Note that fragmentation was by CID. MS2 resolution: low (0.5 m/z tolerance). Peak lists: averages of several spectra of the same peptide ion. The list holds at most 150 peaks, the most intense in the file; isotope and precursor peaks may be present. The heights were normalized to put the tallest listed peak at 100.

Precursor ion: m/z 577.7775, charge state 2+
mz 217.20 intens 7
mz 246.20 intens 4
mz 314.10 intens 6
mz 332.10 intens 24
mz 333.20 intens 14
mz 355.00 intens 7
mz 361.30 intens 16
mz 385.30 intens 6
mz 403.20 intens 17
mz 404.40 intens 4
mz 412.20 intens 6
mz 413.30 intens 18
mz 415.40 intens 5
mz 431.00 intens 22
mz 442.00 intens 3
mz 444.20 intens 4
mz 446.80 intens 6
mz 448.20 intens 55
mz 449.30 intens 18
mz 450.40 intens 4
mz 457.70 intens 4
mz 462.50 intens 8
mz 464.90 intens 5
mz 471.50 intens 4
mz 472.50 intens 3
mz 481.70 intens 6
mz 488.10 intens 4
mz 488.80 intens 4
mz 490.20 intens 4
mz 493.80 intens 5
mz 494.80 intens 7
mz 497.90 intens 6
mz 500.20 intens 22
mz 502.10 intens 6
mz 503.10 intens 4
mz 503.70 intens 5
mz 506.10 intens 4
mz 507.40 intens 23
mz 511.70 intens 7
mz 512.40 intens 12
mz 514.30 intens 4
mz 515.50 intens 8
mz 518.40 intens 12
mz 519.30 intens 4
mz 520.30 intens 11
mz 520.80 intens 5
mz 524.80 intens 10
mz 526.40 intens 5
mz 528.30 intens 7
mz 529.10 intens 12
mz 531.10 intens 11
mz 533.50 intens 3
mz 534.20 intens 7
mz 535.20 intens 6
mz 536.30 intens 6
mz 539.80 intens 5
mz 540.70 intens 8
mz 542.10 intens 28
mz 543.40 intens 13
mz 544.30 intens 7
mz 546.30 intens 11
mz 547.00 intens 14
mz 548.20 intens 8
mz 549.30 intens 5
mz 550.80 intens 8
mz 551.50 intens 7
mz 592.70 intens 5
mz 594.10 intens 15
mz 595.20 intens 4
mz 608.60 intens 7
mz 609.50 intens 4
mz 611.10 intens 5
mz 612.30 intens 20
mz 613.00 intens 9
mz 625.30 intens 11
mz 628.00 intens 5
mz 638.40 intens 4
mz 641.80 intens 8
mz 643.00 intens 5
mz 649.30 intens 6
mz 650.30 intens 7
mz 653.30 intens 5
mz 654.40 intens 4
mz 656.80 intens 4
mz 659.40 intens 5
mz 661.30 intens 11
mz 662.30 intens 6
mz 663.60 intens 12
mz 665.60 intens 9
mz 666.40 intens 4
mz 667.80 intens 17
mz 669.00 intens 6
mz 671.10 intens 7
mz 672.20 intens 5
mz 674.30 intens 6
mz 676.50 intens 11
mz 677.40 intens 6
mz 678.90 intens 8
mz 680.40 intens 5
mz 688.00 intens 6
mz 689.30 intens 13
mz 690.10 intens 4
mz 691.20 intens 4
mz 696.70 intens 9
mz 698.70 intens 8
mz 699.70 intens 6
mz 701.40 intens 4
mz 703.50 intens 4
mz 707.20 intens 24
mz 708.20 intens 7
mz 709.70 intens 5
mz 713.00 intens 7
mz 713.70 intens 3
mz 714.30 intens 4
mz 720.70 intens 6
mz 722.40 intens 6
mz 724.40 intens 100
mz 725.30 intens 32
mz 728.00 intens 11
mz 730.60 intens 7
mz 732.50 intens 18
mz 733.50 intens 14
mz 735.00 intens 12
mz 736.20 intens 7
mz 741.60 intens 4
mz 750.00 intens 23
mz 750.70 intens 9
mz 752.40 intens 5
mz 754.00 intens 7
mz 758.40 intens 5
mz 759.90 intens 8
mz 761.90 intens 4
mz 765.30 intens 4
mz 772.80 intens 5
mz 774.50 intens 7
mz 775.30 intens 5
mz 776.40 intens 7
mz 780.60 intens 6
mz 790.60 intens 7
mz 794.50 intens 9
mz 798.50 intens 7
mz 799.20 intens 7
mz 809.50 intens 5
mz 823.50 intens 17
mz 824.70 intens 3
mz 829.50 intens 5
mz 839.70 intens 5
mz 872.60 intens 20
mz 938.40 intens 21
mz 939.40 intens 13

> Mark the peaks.
314.10: b3-H2O | 332.10: b3 | 361.30: y2 | 448.20: y3 | 449.30: y3 isotope | 594.10: b5 | 595.20: b5 isotope | 689.30: b6-H2O | 707.20: b6 | 708.20: b6 isotope | 724.40: y5 | 725.30: y5 isotope | 794.50: b7 | 823.50: y6 | 938.40: y7 | 939.40: y7 isotope

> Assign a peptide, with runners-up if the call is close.
TDDVYISWR (confidence 99%)

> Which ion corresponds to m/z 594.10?
The ion b5 accounts for m/z 594.10: the first 5 residues (TDDVY), charge 1+.